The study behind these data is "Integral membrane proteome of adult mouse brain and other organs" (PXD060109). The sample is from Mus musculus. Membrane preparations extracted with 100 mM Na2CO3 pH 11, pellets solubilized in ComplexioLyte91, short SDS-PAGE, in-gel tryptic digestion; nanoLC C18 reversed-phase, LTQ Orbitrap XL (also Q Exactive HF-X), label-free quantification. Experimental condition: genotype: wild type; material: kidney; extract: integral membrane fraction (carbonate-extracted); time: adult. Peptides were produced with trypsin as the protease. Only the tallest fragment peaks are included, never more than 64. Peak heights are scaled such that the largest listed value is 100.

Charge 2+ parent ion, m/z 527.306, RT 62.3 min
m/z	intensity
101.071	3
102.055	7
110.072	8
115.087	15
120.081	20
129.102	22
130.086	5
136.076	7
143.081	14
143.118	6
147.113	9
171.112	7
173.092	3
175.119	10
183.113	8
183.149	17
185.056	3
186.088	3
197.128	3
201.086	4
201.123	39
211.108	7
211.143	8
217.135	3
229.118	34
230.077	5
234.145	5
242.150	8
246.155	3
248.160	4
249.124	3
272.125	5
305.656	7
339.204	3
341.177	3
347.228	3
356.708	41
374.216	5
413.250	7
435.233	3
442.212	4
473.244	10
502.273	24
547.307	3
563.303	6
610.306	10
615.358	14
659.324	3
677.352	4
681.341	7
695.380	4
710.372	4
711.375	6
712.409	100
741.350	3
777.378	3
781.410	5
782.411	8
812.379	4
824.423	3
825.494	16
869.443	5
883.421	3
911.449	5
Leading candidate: EVLPIQQAR, 99%
Modifications: none; Molecular formula: C46H80N14O14; Monoisotopic mass: 1052.5978 Da; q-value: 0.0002; From protein: Protein ABHD14A (Abhd14a, E9PW22); Neutral mass: 1052.597 Da
What each peak is: 175.119 -> y1, 246.155 -> y2, 374.216 -> y3, 502.273 -> y4, 615.358 -> y5, 712.409 -> y6, 356.708 -> y6++, 825.494 -> y7, 413.250 -> y7++, 229.118 -> b2, 695.380 -> y6-NH3, 211.108 -> b2-H2O, 102.055 -> a1, 201.123 -> a2, 183.149 -> internal LP-CO, 211.143 -> internal LP, 242.150 -> internal IQ, 339.204 -> internal PIQ, 101.071 -> imm. Q
Another precursor seems to contribute: AAEAFSELSK (2+, m/z 526.77): 143.081 -> b2, 147.113 -> y1, 234.145 -> y2, 272.125 -> b3, 347.228 -> y3, 563.303 -> y5, 710.372 -> y6, 781.410 -> y7